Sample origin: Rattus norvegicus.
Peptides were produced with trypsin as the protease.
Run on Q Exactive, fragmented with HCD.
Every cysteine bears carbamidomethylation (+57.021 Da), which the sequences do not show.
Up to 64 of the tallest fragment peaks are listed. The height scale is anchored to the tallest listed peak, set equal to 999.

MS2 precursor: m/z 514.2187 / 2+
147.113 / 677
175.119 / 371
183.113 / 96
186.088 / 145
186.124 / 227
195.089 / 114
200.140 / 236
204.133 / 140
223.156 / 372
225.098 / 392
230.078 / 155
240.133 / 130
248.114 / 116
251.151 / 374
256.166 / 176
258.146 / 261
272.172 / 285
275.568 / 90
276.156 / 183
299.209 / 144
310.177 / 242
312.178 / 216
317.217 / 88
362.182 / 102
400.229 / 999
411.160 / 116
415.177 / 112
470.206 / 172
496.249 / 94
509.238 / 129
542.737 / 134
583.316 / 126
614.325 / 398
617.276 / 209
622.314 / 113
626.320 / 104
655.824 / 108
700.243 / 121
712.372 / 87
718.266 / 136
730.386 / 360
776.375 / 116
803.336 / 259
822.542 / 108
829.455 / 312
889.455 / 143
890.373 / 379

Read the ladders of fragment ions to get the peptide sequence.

Precursor record: m/z 514.2187 | charge 2+ | neutral mass 1026.423 Da.

With water plus a proton (19.018) as the starting point, the y ladder from the C-terminus reads:
y1 147.113: +128.095 = K
y2 310.177: +163.064 = Y
y3 470.206: +160.029 = C(+57.02)
y4 617.276: +147.070 = F
y(n) 803.336: +186.060 = a gap that may be W, or A + D, or E + G (this step gives no order)
y(n) 890.373: +87.037 = S
Remaining mass between the last y ion and MH+: 137.06 = H

Reading the b ions from the N-terminus, with a proton (1.007) as the start:
b2 225.098: +224.091 = a gap that may be H + S (this step gives no order)
b(n) 411.160: +186.062 = a gap that may be W, or A + D, or E + G (this step gives no order)
b(n) 718.266: +307.106 = a gap that may be C(+57.02) + F (this step gives no order)
Mass difference, last b ion to MH+ minus H2O: 291.15 = a gap that may be K + Y (this step gives no order)

So far the sequence reads HS<gap 186.062>FCYK, with masses in place of the unread parts.

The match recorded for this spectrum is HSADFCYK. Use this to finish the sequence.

186.062: AD, 186.064 by calculation
Its calculated mass is 1026.423 Da, and the precursor gives 1026.423.

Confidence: very high
Ion assignments:
147.113  y1
225.098  b2
310.177  y2
411.160  b4
470.206  y3
617.276  y4
700.243  b6-H2O
718.266  b6
803.336  y6
890.373  y7